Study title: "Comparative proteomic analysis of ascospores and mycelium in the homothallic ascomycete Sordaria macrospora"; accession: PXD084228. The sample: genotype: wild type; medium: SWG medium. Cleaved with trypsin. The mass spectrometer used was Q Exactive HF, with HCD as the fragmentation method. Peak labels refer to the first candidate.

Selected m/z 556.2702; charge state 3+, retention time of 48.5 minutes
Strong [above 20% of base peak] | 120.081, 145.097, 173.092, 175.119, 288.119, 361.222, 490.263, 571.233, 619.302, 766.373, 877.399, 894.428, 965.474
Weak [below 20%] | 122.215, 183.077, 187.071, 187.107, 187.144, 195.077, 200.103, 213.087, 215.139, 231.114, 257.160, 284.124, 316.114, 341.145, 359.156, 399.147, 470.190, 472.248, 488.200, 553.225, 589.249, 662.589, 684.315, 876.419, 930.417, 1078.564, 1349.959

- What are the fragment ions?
  175.119 [y1] | 361.222 [y3] | 490.263 [y4] | 619.302 [y5] | 766.373 [y6] | 894.428 [y7] | 965.474 [y8] | 1078.564 [y9] | 173.092 [b2] | 288.119 [b3] | 359.156 [b4] | 488.200 [b5] | 589.249 [b6] | 257.160 [y2-NH3] | 472.248 [y4-H2O] | 876.419 [y7-H2O] | 877.399 [y7-NH3] | 341.145 [b4-H2O] | 470.190 [b5-H2O] | 571.233 [b6-H2O] | 684.315 [b7-H2O] | 145.097 [a2] | 187.071 [int. AD] | 187.107 [int. SV] | 187.144 [int. TI-CO] | 200.103 [int. AQ] | 215.139 [int. TI] | 316.114 [int. DAE] | 120.081 [imm F]

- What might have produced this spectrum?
  TADAETIAQFEESVR
Probability correct: 99%

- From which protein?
  Uncharacterized protein (SMACR_01567, A0A8S9A1I9), residues 319 to 333.

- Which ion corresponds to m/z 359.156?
  Identity of m/z 359.156: b4 - the first 4 residues (TADA), charge 1+.

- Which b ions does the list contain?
  b2, b3, b4, b5 and b6.

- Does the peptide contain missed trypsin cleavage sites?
  It has none.